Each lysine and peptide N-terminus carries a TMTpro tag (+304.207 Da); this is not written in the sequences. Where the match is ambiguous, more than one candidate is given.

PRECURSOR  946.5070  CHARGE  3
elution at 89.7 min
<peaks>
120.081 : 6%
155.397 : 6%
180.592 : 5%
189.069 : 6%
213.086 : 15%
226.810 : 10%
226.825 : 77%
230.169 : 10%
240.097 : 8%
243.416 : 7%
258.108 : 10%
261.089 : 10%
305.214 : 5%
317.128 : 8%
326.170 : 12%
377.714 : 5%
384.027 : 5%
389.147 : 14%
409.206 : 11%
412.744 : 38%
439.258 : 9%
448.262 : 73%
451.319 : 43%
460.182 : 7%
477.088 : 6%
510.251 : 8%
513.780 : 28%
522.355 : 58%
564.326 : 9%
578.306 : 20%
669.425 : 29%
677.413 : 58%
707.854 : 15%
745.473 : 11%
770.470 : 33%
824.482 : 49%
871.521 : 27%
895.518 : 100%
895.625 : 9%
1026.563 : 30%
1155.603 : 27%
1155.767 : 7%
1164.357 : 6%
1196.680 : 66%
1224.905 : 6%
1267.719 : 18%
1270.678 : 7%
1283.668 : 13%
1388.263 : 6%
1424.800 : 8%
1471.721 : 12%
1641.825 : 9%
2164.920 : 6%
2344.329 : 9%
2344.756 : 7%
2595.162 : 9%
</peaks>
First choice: TGTLFAMEQMGVAPDLTTFAK, probability 99%
PTMs: only the fixed ones; Molecular formula: C115[13C]14H207N25[15N]4O37S2; Mass error: -0.3 ppm; Stretches of unproven order: T1-T3, M10-G11, P14-L16
Peak labels:
<peaks>
120.081 : 6% Imm-F
155.397 : 6% unassigned
180.592 : 5% unassigned
189.069 : 6% MG internal
213.086 : 15% PD internal
226.810 : 10% unassigned
226.825 : 77% unassigned
230.169 : 10% unassigned
240.097 : 8% EQ-H2O internal
243.416 : 7% unassigned
258.108 : 10% EQ internal
261.089 : 10% ME internal
305.214 : 5% intact tag
317.128 : 8% QMG internal
326.170 : 12% PDL internal
377.714 : 5% unassigned
384.027 : 5% unassigned
389.147 : 14% MEQ internal
409.206 : 11% unassigned
412.744 : 38% unassigned
439.258 : 9% unassigned
448.262 : 73% unassigned
451.319 : 43% y1+
460.182 : 7% AMEQ internal
477.088 : 6% unassigned
510.251 : 8% unassigned
513.780 : 28% unassigned
522.355 : 58% y2+
564.326 : 9% b3+
578.306 : 20% unassigned
669.425 : 29% y3+
677.413 : 58% b4+
707.854 : 15% unassigned
745.473 : 11% unassigned
770.470 : 33% y4+
824.482 : 49% b5+
871.521 : 27% y5+
895.518 : 100% b6+
895.625 : 9% unassigned
1026.563 : 30% b7+
1155.603 : 27% b8+
1155.767 : 7% unassigned
1164.357 : 6% unassigned
1196.680 : 66% y8+
1224.905 : 6% unassigned
1267.719 : 18% y9+
1270.678 : 7% unassigned
1283.668 : 13% b9+
1388.263 : 6% unassigned
1424.800 : 8% unassigned
1471.721 : 12% b11+
1641.825 : 9% b13+
2164.920 : 6% unassigned
2344.329 : 9% unassigned
2344.756 : 7% unassigned
2595.162 : 9% unassigned
</peaks>

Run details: The peptides result from digestion with trypsin. Spectra from Orbitrap Fusion Lumos.